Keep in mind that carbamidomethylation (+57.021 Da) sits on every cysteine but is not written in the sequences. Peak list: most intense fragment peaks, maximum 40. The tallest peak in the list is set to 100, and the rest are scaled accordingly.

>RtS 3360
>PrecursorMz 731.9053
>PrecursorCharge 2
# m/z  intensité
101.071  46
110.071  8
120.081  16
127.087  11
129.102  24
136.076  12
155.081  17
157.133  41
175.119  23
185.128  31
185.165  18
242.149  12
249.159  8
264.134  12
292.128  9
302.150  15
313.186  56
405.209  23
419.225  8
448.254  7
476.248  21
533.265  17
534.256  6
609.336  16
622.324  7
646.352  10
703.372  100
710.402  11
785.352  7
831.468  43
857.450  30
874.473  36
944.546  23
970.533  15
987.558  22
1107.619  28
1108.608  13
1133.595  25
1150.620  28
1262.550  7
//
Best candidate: ALQYIK[Carbamyl]GLQTER
Probability correct: 90%
Modified residues: carbamylation on K6 | Formula: C64H107N19O20 | Precursor mass error: +1.4 ppm | Matched intensity: 67% | Cleavages seen: 9 of 11 | Neutral mass: 1461.796 Da | Residues whose order the peaks leave open: A1-L2, T10-E11
Annotated peaks: immonium Q (101.071); immonium Y (136.076); a2 (157.133); y1 (175.119); b2 (185.128); int LQ (242.149); int QY-CO (264.134); int QY (292.128); b3 (313.186); y3 (405.209); a4 (448.254); b4 (476.248); y4 (533.265); y5 (646.352); y6 (703.372); y7-NH3 (857.450); y7 (874.473); y8-NH3 (970.533); y8 (987.558); y9-NH3 (1133.595); y9 (1150.620)

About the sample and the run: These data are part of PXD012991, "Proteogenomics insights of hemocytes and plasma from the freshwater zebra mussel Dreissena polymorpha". Sample: Dreissena polymorpha. Cleaved with trypsin. MS used: Q Exactive.